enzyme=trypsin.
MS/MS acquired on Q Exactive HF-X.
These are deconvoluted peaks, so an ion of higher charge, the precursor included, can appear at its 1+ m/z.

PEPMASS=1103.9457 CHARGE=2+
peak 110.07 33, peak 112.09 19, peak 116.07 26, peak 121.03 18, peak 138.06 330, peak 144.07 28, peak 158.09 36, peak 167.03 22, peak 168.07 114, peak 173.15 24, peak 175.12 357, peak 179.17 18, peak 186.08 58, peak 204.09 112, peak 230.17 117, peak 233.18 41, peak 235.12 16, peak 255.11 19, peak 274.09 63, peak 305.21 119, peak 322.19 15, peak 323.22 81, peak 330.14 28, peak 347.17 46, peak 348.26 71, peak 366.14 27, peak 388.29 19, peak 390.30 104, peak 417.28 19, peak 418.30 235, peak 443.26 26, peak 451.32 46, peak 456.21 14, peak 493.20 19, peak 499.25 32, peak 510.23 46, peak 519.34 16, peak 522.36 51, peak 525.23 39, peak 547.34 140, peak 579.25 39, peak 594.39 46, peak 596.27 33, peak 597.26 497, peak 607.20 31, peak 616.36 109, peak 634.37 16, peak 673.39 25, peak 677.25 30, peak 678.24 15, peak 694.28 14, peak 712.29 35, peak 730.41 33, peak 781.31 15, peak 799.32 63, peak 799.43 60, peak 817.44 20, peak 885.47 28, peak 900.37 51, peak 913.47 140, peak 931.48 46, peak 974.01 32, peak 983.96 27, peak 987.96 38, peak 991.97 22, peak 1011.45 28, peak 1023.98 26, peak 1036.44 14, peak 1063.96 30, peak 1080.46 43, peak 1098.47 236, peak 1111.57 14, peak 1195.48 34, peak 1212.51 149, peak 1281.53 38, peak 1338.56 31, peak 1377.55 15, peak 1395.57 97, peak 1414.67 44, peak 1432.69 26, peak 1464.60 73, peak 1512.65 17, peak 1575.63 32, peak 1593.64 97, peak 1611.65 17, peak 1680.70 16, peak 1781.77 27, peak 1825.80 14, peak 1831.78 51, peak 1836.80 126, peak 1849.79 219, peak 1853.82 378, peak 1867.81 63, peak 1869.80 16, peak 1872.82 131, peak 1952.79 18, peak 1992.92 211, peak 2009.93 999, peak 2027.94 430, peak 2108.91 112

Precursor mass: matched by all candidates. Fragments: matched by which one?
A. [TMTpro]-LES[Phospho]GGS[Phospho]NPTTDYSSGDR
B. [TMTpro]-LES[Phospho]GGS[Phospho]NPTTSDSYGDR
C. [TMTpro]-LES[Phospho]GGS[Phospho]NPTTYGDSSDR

B = [TMTpro]-LES[Phospho]GGS[Phospho]NPTTSDSYGDR.

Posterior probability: 99%
Fragment annotation: y1 = 175.12, y3 = 347.17, y4 = 510.23, y5 = 597.26, y6 = 712.29, y7 = 799.32, y8 = 900.37, y10 = 1098.47, y11 = 1212.51, b1 = 418.30, b2 = 547.34, y1-NH3 = 158.09, y3-NH3 = 330.14, y4-NH3 = 493.20, y5-H2O = 579.25, y6-H2O = 694.28, y7-H2O = 781.31, y10-H2O = 1080.46, y11-NH3 = 1195.48, y12-H3PO4 = 1281.53, y13-H3PO4 = 1338.56, y14-H3PO4 = 1395.57, b3-H3PO4 = 616.36, b4-H3PO4 = 673.39, b5-H3PO4 = 730.41, b7-H3PO4 = 1011.45, b12-H3PO4 = 1512.65, a1 = 390.30, a2 = 519.34, imm(R-NH3) = 112.09, cleaved tag = 305.21